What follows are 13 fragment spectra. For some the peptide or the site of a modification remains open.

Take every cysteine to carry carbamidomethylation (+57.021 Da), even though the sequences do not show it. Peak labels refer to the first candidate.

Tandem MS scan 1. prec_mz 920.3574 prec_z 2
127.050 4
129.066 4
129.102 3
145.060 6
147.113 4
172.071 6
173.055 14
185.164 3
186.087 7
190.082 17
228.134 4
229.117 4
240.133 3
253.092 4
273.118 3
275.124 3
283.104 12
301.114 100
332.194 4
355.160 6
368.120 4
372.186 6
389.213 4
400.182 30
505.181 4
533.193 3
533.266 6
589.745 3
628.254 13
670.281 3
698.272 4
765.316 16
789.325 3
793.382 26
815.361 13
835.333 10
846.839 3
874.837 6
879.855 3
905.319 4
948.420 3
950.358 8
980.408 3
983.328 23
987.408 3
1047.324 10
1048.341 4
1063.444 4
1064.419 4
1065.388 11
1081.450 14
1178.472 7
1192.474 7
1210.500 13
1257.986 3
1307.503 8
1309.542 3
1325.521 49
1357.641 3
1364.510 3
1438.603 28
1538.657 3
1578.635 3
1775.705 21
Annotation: y1-H2O at 129.102, y1 at 147.113, y3 at 332.194, y4-NH3 at 372.186, y4 at 389.213, y6 at 533.266, y8 at 793.382, y18²⁺ at 846.839, b11-CH4SO at 983.328, y10 at 987.408, b11 at 1047.324, y16 at 1578.635
First choice: M(+15.99)GGGGTMNMGDPYGSGGQK with a sodium ion in place of a proton (+21.982 Da) (unlocalised)
Probability: 20%
Alternatives: MGGGGTM(+15.99)NMGDPYGSGGQK plus a sodium ion in place of a proton (+21.982 Da), site not determined (prob. 10%); MGGGGTMNM(+15.99)GDPYGSGGQK + a sodium ion in place of a proton (+21.982 Da) (site open) (prob. 5%)

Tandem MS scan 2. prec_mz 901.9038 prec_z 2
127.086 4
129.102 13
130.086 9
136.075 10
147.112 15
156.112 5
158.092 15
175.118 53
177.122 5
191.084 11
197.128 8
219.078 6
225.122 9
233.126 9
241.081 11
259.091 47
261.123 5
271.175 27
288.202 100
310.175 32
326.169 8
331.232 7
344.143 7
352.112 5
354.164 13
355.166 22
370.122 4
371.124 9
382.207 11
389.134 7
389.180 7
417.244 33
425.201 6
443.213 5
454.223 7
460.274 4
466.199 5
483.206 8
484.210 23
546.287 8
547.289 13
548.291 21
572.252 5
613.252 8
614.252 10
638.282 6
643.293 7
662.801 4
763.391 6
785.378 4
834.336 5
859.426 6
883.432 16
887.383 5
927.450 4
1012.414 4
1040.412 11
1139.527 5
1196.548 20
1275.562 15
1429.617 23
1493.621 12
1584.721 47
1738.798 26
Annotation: y1-H2O at 129.102, y1-NH3 at 130.086, Y immonium at 136.075, y1 at 147.112, a2 at 191.084, b2 at 219.078, y2 at 310.175, internal PYQ at 389.180, y3 at 425.201, y13²⁺ at 662.801, y7 at 763.391, b8-CH4SO at 834.336, a10 at 1012.414, b10 at 1040.412, y11 at 1139.527, y12 at 1196.548, b15 at 1493.621, y15 at 1584.721
First choice: M(+15.99)APYQGPDAAPGALDYK, carrying a sodium ion in place of a proton (+21.982 Da) at an undetermined site
Probability: 90%

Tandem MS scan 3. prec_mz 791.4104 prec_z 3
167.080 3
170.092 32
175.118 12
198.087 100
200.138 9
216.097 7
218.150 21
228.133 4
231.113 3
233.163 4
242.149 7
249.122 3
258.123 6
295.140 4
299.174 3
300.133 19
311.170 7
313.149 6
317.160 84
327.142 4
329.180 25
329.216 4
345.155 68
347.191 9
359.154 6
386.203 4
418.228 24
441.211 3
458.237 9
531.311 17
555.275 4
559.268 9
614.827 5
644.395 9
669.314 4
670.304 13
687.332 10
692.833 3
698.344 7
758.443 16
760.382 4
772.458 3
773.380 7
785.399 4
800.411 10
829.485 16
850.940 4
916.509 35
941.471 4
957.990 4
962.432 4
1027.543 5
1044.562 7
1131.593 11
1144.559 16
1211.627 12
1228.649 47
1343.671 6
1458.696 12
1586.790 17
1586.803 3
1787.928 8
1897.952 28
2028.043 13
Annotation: a2 at 170.092, b2 at 198.087, y2-H2O at 200.138, internal QS at 216.097, y2 at 218.150, internal NL at 228.133, internal IQ at 242.149, internal PSQ-H2O at 295.140, internal PSQ at 313.149, a3 at 317.160, b3-H2O at 327.142, y3-H2O at 329.180, internal SLK at 329.216, b3 at 345.155, y3 at 347.191, internal KDD at 359.154, internal SANL at 386.203, y4 at 418.228, b4-NH3 at 441.211, b4 at 458.237, y5 at 531.311, y12²⁺ at 614.827, y6 at 644.395, y7 at 758.443, parent-H2O³⁺ at 785.399, y8 at 829.485, y9 at 916.509, y18²⁺ at 957.990, y10-NH3 at 1027.543, y10 at 1044.562, y11 at 1131.593, b10 at 1144.559, y12-NH3 at 1211.627, y12 at 1228.649, y13 at 1343.671, y14 at 1458.696, y15 at 1586.803, y18-NH3 at 1897.952, y19 at 2028.043
First choice: (+26.02)-NGFIQSLKDDPSQSANLLAEAK
Probability: 85%
Protein: Immunoglobulin G-binding protein A (spa, P38507); Order taken from the database: N1-G2, Q5-L7, A21-K22

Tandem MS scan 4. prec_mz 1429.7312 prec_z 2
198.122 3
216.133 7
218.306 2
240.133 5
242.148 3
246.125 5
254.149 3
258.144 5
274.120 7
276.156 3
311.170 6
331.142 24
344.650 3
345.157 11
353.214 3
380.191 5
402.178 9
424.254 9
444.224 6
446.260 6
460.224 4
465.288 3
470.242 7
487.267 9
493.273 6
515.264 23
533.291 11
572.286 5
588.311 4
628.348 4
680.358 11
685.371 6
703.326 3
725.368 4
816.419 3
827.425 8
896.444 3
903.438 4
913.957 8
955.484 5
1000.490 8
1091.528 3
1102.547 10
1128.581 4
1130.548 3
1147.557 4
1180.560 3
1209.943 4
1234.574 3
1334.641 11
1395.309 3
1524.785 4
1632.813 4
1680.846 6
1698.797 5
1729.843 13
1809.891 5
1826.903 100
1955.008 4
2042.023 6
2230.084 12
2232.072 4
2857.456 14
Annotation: internal SK-H2O at 198.122, internal SK at 216.133, internal ALG at 242.148, internal IC-CO at 246.125, y2-H2O at 258.144, internal IC at 274.120, y2 at 276.156, b3 at 331.142, internal CIA at 345.157, internal PPAN at 380.191, b4 at 444.224, y4 at 446.260, internal NITM at 460.224, a5 at 487.267, internal PPANI at 493.273, b5 at 515.264, y5 at 533.291, b6 at 628.348, y6 at 680.358, b7 at 685.371, b8 at 816.419, y7 at 827.425, b9 at 903.438, y16²⁺ at 913.957, y8 at 955.484, y9 at 1102.547, b11 at 1128.581, y11 at 1334.641, y14 at 1632.813, y15 at 1729.843, y16-NH3 at 1809.891, y16 at 1826.903, y17 at 1955.008, y18 at 2042.023, y20 at 2230.084
First choice: GICIALGMSKPPANITMFQFFSGIEK isolated at M+1
Probability: 99%
Protein: Protein FAM98A (Fam98a, Q5FWT1); Protein positions: 148-173; Order taken from the database: G1-C3, A13-I15, T16-M17, G23-I24, E25-K26

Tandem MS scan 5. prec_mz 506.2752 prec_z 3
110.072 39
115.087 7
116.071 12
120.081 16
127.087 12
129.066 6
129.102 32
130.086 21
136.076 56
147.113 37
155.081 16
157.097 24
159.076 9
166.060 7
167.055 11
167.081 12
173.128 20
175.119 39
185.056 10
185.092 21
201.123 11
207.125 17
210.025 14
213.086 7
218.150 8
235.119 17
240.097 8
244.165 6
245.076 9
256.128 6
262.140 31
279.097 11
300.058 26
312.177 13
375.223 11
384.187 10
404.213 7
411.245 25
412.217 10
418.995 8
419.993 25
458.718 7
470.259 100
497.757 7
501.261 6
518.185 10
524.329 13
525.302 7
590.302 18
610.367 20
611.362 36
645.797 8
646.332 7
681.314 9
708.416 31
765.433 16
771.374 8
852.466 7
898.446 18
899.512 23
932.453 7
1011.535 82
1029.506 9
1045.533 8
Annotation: H immonium at 110.072, y1-H2O at 129.102, y1-NH3 at 130.086, y1 at 147.113, a2 at 157.097, b2-H2O at 167.081, b2 at 185.092, b3 at 256.128, y2 at 262.140, y3 at 375.223, b4 at 384.187, internal PSGGL at 412.217, b10²⁺ at 458.718, internal PSGGLI at 525.302, y9 at 899.512, b11 at 1029.506
First choice: PSAQPHPSGGLIIDK
Probability: 99%
Protein: PDZ and LIM domain protein 1 (Pdlim1, P52944); Protein positions: 176-190; Order taken from the database: P1-S2, P5-H6, P7-G10

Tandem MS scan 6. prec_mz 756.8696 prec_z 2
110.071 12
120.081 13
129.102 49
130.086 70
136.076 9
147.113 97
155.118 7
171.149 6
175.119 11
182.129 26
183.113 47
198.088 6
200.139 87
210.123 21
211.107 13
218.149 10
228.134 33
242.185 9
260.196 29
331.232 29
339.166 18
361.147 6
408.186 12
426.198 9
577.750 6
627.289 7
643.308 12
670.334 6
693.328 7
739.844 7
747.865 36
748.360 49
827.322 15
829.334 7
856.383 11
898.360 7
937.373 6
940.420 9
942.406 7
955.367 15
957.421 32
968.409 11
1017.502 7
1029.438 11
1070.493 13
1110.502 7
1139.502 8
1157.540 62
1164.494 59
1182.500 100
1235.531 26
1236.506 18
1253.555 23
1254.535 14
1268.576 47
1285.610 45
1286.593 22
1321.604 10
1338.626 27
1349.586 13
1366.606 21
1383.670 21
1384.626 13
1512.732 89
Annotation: y1-H2O at 129.102, y1-NH3 at 130.086, y1 at 147.113, a2 at 200.139, b2-H2O at 210.123, b2-NH3 at 211.107, b2 at 228.134, y2-H2O at 242.185, y2 at 260.196, y3 at 331.232, b3-NH3 at 339.166, b4-NH3 at 426.198, y11²⁺ at 643.308, parent-H2O²⁺ at 747.865, parent-NH3²⁺ at 748.360, y7 at 856.383, y8-NH3 at 940.420, y8 at 957.421, b8 at 968.409, y10 at 1157.540, b10-H2O at 1164.494, b10 at 1182.500, b11-H2O at 1235.531, b11-NH3 at 1236.506, b11 at 1253.555, y11-NH3 at 1268.576, y11 at 1285.610, a12 at 1338.626, b12-NH3 at 1349.586, b12 at 1366.606, parent at 1512.732
First choice: QVQSLTCEVDALK + a sodium ion in place of a proton (+21.982 Da) (site open)
Probability: 90%
Protein: Vimentin (Vim, P31000); Protein positions: 322-334

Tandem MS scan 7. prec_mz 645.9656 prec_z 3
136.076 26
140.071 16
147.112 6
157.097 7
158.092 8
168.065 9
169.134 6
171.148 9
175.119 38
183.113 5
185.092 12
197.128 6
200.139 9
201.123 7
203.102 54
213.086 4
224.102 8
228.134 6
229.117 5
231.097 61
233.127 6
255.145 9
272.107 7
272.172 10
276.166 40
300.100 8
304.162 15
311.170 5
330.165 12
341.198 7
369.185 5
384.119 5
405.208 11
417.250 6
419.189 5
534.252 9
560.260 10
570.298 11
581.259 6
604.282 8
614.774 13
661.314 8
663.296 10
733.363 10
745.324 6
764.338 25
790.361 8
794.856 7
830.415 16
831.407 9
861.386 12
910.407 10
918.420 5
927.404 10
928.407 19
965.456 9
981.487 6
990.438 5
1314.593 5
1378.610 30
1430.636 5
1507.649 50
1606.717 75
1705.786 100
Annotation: Y immonium at 136.076, y1-NH3 at 158.092, y1 at 175.119, internal QV-CO at 200.139, internal EV-CO at 201.123, a2 at 203.102, b2-H2O at 213.086, internal QV at 228.134, internal EV at 229.117, b2 at 231.097, y2 at 276.166, b3 at 330.165, y3 at 405.208, y4 at 534.252, y5 at 663.296, y12-H2O²⁺ at 745.324, y6 at 764.338, y13-H2O²⁺ at 794.856, b8 at 910.407, y7 at 927.404, y12 at 1507.649, y13 at 1606.717, y14 at 1705.786
First choice: TEVVETTQVYTEEETR and a sodium ion in place of a proton (+21.982 Da), position not fixed by the fragments
Probability: 90%
Protein: Plectin (Plec, P30427); Protein positions: 3689-3704

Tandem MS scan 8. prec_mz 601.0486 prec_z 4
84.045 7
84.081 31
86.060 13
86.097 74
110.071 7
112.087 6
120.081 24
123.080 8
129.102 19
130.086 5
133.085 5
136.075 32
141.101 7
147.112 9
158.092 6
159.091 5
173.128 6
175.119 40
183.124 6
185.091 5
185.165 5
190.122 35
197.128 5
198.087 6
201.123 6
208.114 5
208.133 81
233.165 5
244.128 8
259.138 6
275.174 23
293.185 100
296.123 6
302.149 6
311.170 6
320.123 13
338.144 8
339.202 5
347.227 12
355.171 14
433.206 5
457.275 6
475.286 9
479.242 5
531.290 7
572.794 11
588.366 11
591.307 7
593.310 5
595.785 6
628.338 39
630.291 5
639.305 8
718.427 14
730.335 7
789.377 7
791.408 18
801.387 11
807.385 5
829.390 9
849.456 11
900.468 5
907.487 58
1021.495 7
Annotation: no assignments
First choice: unidentified

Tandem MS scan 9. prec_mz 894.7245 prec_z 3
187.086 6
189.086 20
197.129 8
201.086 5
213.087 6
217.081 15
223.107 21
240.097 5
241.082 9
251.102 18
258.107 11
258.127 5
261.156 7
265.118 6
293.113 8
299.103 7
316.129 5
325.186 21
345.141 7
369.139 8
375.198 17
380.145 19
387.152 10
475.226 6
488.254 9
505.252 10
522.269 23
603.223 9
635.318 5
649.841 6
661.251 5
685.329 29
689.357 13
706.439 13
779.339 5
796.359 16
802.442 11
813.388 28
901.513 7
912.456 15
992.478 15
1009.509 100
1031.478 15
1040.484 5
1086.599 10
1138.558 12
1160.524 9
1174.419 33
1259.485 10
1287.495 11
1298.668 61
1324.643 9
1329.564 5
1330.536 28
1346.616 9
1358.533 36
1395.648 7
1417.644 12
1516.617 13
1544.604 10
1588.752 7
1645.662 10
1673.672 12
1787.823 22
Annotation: a2 at 189.086, internal PV at 197.129, internal EA at 201.086, b2 at 217.081, internal EQ-H2O at 240.097, internal EQ at 258.107, y2 at 261.156, internal EY-CO at 265.118, internal EY at 293.113, internal WE at 316.129, internal PVQ at 325.186, b3 at 345.141, internal EQE-H2O at 369.139, y3 at 375.198, internal EQE at 387.152, y8²⁺ at 505.252, y4 at 522.269, b5 at 603.223, internal PVQYF at 635.318, y5 at 685.329, y6-NH3 at 796.359, y6 at 813.388, y7 at 912.456, y8-NH3 at 992.478, y8 at 1009.509, y17-H2O²⁺ at 1031.478, y17²⁺ at 1040.484, y9 at 1138.558, y19-H2O²⁺ at 1160.524, b10 at 1174.419, b11 at 1287.495, y10 at 1324.643, a12 at 1330.536, b12 at 1358.533, y11 at 1395.648, a13 at 1516.617, b13 at 1544.604, a14 at 1645.662, b14 at 1673.672, y15 at 1787.823
First choice: SEQEEYEAEGIAWEPVQYFNNK + a sodium ion in place of a proton (+21.982 Da) (site open)
Probability: 90%
Protein: Unconventional myosin-Ic (Myo1c, Q63355); Protein positions: 437-458

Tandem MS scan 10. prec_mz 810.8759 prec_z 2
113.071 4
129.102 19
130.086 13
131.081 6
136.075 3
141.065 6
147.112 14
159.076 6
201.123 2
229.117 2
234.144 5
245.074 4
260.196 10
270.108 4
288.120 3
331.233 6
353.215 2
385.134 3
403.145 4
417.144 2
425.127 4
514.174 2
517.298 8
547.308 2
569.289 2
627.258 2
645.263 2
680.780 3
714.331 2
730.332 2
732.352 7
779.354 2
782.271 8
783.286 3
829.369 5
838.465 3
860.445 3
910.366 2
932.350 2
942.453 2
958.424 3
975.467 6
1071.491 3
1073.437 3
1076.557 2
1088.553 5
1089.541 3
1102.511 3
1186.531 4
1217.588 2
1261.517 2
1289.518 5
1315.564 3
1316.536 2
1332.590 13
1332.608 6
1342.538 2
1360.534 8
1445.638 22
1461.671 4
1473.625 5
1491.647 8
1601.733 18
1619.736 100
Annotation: y1-H2O at 129.102, y1-NH3 at 130.086, Y immonium at 136.075, y1 at 147.112, y2 at 260.196, y3 at 331.233, b11²⁺ at 645.263, b12²⁺ at 680.780, a11 at 1261.517, b11 at 1289.518, y12 at 1332.608, b12-H2O at 1342.538, parent at 1619.736
First choice: MRYNGDTSYNSALK isolated at M+1
Probability: 75%

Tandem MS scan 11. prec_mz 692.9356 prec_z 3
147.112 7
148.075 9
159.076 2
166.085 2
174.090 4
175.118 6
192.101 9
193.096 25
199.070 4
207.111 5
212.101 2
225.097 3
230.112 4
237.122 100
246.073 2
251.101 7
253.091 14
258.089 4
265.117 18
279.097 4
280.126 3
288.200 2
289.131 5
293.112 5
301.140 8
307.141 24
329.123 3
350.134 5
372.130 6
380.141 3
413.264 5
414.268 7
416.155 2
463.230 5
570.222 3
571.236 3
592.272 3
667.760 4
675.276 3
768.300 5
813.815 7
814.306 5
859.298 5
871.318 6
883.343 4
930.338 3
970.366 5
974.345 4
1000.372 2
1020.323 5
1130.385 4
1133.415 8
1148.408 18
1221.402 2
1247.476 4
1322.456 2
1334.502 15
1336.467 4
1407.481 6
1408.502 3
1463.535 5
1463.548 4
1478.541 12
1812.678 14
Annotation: y1 at 147.112, a2 at 237.122, internal DY-CO at 251.101, b2 at 265.117, internal DY at 279.097, y2-H2O at 289.131, internal YE at 293.112, y2 at 307.141, internal YAD at 350.134, internal YES at 380.141, y4 at 463.230, y5 at 592.272, y11²⁺ at 667.760, y13²⁺ at 813.815, y14²⁺ at 871.318, y7 at 883.343, y9 at 1148.408, y10 at 1247.476, y11 at 1334.502, b11-H2O at 1336.467, y12 at 1463.548, y15 at 1812.678
First choice: TYADYESVNECMEGVCK with a sodium ion in place of a proton (+21.982 Da) (unlocalised)
Probability: 90%
Protein: Enhancer of rudimentary homolog (Erh, A0A8I6GLN9); Protein positions: 37-53

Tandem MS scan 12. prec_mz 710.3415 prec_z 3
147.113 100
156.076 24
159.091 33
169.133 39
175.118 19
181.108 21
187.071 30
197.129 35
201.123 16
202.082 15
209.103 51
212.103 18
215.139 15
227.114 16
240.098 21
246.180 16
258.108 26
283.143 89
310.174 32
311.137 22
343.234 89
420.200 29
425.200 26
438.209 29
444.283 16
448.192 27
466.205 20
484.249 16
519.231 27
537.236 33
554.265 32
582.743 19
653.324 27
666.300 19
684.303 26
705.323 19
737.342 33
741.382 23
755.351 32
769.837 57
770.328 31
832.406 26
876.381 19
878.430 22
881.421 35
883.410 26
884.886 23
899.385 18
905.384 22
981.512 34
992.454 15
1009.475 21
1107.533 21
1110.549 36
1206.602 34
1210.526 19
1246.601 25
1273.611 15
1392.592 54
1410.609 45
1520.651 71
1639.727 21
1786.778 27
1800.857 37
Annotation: y1 at 147.113, internal PV-CO at 169.133, internal AH-CO at 181.108, b2 at 187.071, internal PV at 197.129, internal AH at 209.103, b3-H2O at 240.098, y2 at 246.180, b3 at 258.108, b4-H2O at 311.137, y3 at 343.234, y7-NH3²⁺ at 420.200, a5 at 438.209, y4 at 444.283, b5-H2O at 448.192, b5 at 466.205, b6-H2O at 519.231, b6 at 537.236, b7-H2O at 666.300, b7 at 684.303, b8-H2O at 737.342, b8 at 755.351, b14²⁺ at 769.837, y14²⁺ at 832.406, b9 at 883.410, b16-H2O²⁺ at 884.886, y10 at 1246.601, b12 at 1273.611, b13-H2O at 1392.592, b13 at 1410.609, b14-H2O at 1520.651, b16 at 1786.778, y15 at 1800.857
First choice: EGAAHAFAQYNLDQFTPVK with a sodium ion in place of a proton (+21.982 Da) (unlocalised)
Probability: 90%
Protein: F-actin-capping protein subunit alpha-2 (Capza2, Q3T1K5); Protein positions: 48-66

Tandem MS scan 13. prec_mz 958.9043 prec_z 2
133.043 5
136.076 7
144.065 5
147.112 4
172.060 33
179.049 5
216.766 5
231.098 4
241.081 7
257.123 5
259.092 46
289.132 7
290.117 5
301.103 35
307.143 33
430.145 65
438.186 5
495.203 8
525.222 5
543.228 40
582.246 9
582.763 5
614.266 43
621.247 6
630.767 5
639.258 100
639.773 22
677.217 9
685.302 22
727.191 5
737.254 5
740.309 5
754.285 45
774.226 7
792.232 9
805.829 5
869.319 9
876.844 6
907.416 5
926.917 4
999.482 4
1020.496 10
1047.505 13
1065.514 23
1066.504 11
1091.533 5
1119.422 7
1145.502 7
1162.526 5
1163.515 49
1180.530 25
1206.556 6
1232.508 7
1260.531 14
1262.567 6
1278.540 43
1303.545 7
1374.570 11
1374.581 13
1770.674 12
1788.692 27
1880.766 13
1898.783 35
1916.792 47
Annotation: C(cam) immonium at 133.043, y1 at 147.112, y2-H2O at 289.132, y2-NH3 at 290.117, y2 at 307.143, y3 at 438.186, y4 at 495.203, y10-NH3²⁺ at 525.222, y5 at 582.246, y6-H2O at 621.247, y6 at 639.258, y11-NH3 at 1162.526, b12-H2O at 1260.531, b12 at 1278.540, b17 at 1770.674, parent at 1916.792
First choice: VDDELGALVVDNGSGMCK, carrying a calcium ion in place of two protons (+37.947 Da) at an undetermined site
Probability: 35%

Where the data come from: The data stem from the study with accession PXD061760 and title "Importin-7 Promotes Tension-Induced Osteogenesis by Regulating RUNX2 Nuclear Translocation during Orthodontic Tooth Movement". Sample source (organism): Rattus norvegicus. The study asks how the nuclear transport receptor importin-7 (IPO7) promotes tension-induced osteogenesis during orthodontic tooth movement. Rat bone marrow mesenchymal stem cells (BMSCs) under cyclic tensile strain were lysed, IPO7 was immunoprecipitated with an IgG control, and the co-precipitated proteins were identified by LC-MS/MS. The proteins underwent trypsin digestion. Recorded on Q Exactive. Peaks come from MaxQuant's processed lists, in which most multiply charged fragments are given as 1+.